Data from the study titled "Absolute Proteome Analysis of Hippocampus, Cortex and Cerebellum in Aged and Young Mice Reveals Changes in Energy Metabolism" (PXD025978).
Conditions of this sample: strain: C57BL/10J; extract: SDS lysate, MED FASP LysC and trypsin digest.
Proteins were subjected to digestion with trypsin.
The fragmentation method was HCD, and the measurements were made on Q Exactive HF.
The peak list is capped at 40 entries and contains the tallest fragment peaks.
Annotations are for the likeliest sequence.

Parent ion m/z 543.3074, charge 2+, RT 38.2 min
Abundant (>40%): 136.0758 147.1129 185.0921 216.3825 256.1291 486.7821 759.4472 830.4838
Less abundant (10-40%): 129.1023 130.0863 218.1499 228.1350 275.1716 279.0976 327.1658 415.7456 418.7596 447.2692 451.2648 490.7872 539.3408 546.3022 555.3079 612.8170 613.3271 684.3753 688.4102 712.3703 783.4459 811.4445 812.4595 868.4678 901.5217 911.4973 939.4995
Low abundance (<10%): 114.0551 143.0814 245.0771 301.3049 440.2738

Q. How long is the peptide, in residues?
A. Peptide length = 12 residues.

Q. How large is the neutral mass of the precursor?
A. 1084.600 Da = 2 × (m/z − 1.00728).

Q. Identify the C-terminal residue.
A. Lysine (K)

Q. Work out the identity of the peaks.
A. 147.11 [y1 +K]; 218.15 [y2 +A]; 275.17 [y3 +G]; 688.41 [y7]; 759.45 [y8 +A]; 830.48 [y9 +A]; 415.75 [y9^2+]; 901.52 [y10 +A]; 451.26 [y10^2+]; 486.78 [y11^2+ +A]; 114.06 [b1 +(ac)-A]; 185.09 [b2 +A]; 256.13 [b3 +A]; 327.17 [b4 +A]; 712.37 [b8]; 811.44 [b9 +V]; 868.47 [b10 +G]; 939.50 [b11 +A]; 129.10 [y1-H2O]; 130.09 [y1-NH3]; 228.14 [a3]; 684.38 [a8]; 783.45 [a9]; 143.08 [internal-AA]

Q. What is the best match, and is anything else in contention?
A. (ac)-AAAAASRAVGAK
ID confidence: high, 99%

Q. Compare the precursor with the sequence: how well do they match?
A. theoretical_mz=543.3067; error=+1.2 ppm.

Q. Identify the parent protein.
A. NADH dehydrogenase [ubiquinone] 1 alpha subcomplex subunit 2 (Ndufa2, Q9CQ75), residues 2 to 13.

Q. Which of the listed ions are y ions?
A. y1, y2, y3, y7, y8, y9, y10 and y11.

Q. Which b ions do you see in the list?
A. b1, b2, b3, b4, b8, b9, b10 and b11.